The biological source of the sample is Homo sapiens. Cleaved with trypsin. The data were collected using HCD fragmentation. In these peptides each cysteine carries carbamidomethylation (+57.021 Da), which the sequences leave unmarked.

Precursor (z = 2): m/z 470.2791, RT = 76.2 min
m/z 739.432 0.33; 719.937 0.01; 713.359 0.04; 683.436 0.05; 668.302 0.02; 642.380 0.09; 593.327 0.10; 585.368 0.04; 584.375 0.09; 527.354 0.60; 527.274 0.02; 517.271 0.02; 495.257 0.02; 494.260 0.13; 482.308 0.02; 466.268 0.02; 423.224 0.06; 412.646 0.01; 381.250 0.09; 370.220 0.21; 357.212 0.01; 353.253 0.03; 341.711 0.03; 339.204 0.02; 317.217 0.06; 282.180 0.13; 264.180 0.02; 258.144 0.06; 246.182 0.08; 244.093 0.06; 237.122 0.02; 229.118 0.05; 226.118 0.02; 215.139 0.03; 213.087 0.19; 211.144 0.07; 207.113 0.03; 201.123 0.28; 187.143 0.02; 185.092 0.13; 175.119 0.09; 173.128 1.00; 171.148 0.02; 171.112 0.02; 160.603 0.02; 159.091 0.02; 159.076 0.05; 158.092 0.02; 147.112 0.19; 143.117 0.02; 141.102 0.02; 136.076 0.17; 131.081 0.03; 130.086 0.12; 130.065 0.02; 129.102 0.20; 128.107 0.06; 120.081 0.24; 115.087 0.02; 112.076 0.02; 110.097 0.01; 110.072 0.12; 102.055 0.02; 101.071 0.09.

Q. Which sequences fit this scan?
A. TVPDPLAVK
Posterior probability: 99%

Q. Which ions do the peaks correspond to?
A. 147.11 (y1), 246.18 (y2), 317.22 (y3), 527.35 (y5), 264.18 (y5 2+), 642.38 (y6), 739.43 (y7), 370.22 (y7 2+), 201.12 (b2), 129.10 (y1-H2O), 130.09 (y1-NH3), 173.13 (a2), 143.12 (internal AV-CO), 171.11 (internal AV), 185.09 (internal PD-CO), 211.14 (internal PL), 213.09 (internal PD), 282.18 (internal PLA), 381.25 (internal PLAV), 423.22 (internal PDPL), 494.26 (internal PDPLA), 593.33 (internal PDPLAV)